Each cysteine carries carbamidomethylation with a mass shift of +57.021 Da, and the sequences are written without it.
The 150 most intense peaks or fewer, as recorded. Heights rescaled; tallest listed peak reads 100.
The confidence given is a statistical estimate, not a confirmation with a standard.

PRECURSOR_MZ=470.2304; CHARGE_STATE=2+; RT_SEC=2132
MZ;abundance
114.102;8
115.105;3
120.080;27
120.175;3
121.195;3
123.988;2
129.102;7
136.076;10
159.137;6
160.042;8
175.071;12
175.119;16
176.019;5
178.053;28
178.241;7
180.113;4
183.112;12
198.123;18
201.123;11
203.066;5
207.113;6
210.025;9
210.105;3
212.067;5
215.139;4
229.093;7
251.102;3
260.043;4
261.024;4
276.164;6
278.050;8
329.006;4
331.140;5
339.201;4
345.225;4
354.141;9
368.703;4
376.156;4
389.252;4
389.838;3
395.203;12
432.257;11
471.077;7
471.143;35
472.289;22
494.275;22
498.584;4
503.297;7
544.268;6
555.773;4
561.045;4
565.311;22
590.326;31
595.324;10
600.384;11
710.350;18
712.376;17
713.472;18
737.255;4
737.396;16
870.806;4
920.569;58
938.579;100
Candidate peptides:
#1 DSFSNITR 0.99
Monoisotopic mass: 938.4458 Da
Precursor mass error: +0.5 ppm
Explained intensity: 17%
Cleavages seen: 6 of 7
Observed mass: 938.446 Da
Labelled peaks:
120.080: F immonium
175.071: a2
175.119: y1
203.066: b2
276.164: y2
389.252: y3
503.297: y4
590.326: y5
737.396: y6

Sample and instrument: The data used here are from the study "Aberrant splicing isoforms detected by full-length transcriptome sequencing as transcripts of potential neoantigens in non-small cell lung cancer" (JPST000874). Organism: Homo sapiens. Proteins were subjected to digestion with trypsin. Tandem mass spectra were obtained on Orbitrap Fusion Lumos.